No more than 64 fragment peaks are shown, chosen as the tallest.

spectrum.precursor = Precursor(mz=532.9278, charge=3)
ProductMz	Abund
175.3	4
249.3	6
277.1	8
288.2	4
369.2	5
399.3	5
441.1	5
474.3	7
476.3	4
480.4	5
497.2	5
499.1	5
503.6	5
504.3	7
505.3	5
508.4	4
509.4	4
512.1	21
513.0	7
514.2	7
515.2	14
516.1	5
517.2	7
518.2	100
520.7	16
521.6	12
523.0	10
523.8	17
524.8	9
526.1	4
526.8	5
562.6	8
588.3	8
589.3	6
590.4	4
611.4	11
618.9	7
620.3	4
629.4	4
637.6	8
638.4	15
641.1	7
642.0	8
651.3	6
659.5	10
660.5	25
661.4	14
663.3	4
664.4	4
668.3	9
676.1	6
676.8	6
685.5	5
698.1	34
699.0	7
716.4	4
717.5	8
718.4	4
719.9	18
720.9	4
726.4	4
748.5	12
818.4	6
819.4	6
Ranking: {"TGSDLYYWVHLDK": "near certain, 99%"}
Modifications: none
Matched intensity: 18%
Species: Ceratopteris richardii
Observed mass: 1595.762 Da
Residues the ladder does not order: S3-D4, H10-L11, D12-K13
Labelled peaks:
  399.3 y6++
  474.3 b5
  512.1 y4
  513.0 y4 isotope
  611.4 y5
  618.9 y9++
  659.5 b11-H2O++
  668.3 b11++
  719.9 y11++
  748.5 y12++

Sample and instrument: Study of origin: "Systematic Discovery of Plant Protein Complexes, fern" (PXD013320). The sample material stems from Ceratopteris richardii. Recorded for this sample: run type: fraction series; material: frond extract; extract: native extract, size exclusion chromatography. Digestion: trypsin. Instrument for these spectra: Orbitrap Fusion. Fragment tolerance: 0.5 m/z.